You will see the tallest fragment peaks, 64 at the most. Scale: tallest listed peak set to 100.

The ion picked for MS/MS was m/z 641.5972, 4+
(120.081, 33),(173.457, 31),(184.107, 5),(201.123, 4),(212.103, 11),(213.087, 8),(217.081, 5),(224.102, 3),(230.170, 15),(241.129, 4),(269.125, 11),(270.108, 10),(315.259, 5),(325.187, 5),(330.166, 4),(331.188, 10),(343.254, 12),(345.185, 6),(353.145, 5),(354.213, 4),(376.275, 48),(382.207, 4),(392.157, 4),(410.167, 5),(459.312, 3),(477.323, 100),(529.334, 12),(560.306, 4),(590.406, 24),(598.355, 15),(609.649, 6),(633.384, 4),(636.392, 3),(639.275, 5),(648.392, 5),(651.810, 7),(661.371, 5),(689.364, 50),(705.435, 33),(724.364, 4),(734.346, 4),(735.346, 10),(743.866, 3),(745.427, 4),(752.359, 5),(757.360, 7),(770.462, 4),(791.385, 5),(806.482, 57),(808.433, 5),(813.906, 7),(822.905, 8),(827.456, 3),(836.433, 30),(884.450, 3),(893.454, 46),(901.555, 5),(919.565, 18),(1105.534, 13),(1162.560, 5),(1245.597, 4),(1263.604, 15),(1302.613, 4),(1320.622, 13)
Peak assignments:
mz,ion
120.081,F immonium
184.107,internal PN-CO
212.103,internal PN
213.087,internal PD
217.081,internal TD
230.170,cleaved tag
269.125,internal GPN
270.108,internal GPD
315.259,a1
325.187,internal PNI
330.166,internal LTD
343.254,b1
376.275,y1
382.207,internal GPNI
459.312,y2-H2O
477.323,y2
529.334,b2
590.406,y3
661.371,a3
689.364,b3
705.435,y4
806.482,y5
808.433,a4
827.456,y14-NH3²⁺
836.433,b4
893.454,b5
901.555,y6-H2O
919.565,y6
1105.534,b7
1162.560,b8
1245.597,b9-H2O
1263.604,b9
1302.613,b10-H2O
1320.622,b10
Call: [TMT6plex]-IWC[Carbamidomethyl]FGPDGTGPNILTDITK[TMT6plex] (99%)
PTMs: a TMT 6/10/11-plex tag on the N-terminus, carbamidomethylation on C3 and a TMT 6/10/11-plex tag on K19
Bond coverage: 15 of 18
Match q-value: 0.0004
Precursor neutral mass: 2562.360 Da
Residues the ladder does not order: P6-D7, P11-I13

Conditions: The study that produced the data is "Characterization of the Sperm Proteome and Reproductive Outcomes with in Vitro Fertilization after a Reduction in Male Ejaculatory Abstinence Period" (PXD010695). The sample was prepared from Homo sapiens. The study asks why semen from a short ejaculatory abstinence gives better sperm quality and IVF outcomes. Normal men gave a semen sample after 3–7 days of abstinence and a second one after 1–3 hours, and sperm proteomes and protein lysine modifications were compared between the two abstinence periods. Conditions of this sample: material: sperm from semen; clinical group: normal. The protease used was trypsin. Setup: Orbitrap Fusion, HCD.